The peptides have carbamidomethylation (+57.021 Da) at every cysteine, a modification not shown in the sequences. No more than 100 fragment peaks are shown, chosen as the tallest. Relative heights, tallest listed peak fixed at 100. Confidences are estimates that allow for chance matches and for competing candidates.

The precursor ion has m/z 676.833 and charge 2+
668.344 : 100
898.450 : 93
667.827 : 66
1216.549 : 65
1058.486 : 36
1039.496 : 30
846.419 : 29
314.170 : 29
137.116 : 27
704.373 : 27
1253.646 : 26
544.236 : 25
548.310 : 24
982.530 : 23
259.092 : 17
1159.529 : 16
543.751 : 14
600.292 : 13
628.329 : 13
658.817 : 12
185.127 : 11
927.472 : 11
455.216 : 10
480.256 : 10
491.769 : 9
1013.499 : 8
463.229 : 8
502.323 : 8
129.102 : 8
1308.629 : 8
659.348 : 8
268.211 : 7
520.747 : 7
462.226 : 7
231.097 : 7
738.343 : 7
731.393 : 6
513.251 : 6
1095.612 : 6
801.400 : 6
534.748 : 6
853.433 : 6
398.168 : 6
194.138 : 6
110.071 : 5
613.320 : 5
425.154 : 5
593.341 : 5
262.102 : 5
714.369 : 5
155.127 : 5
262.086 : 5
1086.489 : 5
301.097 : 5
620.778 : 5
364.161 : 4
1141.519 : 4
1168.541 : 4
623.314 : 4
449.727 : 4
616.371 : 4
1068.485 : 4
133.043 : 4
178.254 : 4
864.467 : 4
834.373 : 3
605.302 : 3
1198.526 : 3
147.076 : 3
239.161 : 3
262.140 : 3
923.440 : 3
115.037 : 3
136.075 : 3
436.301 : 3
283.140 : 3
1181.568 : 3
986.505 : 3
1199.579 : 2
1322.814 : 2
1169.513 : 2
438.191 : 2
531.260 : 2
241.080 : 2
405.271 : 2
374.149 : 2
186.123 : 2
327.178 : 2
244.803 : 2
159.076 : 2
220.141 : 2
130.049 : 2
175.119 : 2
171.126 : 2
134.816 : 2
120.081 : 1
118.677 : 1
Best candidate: K(+8)GTCPSTLGEER(+10) (prob. 99%)
PTMs: a heavy SILAC label on K1 and a heavy SILAC label on R12
Calculated monoisotopic mass: 1351.6521 Da
Organism: Homo sapiens
Neutral mass: 1351.651 Da
Order not shown by the fragments: G9-E10
Identified fragments:
185.13: y1
314.17: y2
613.32: y5
714.37: y6
801.40: y7
898.45: y8
449.73: y8^2+
1058.49: y9
1159.53: y10
1216.55: y11
194.14: b2
455.22: b4
853.43: b8
1039.50: b10
1168.54: b11
1141.52: y10-18
438.19: b4-17
667.83: precursor-18^2+
133.04: immonium C(cam)

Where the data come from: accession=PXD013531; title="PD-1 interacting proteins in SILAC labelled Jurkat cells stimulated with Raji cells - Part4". The specimen is from Homo sapiens. Sample details: strain: Jurkat T cells with heavy-labelled Raji B cells; material: PD-1-OST affinity-purified complexes from cell lysate; extract: Strep-Tactin affinity purification. The peptides come from proteins digested with trypsin. Acquired on Orbitrap Fusion Lumos. These are deconvoluted peaks, so an ion of higher charge, the precursor included, can appear at its 1+ m/z.